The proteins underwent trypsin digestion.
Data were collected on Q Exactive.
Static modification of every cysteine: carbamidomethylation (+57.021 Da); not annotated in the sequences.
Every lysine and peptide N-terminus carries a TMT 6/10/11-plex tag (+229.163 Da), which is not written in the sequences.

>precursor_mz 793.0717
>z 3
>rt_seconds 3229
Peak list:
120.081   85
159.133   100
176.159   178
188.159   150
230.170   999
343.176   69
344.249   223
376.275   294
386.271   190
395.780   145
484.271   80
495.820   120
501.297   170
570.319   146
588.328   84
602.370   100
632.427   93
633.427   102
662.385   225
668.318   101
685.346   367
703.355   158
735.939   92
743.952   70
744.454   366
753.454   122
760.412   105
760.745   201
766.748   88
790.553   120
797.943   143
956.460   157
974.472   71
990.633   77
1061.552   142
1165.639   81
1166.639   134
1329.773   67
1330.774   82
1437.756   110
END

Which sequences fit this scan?
RDS(+79.97)DGVDGFEAEGKK
Posterior probability: 99%

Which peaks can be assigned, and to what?
120.081: immonium F, 230.170: whole tag, 343.176: b4-H3PO4^2, 376.275: y1, 386.271: b1, 395.780: y3^2, 484.271: b2-NH3, 495.820: y5^2, 501.297: b2, 570.319: b3-H3PO4, 662.385: y8^2, 685.346: b4-H3PO4, 760.412: p-H3PO4^3, 760.745: p-H3PO4^3 M+1, 790.553: y3, 797.943: y11^2, 956.460: b7-H3PO4, 990.633: y5

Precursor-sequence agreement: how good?
The theoretical value, m/z 793.0716, yields a relative error of +0.1 ppm.

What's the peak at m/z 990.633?
The peak at m/z 990.633 is assigned to y5, which represents the last 5 residues (AEGKK), charge 1+.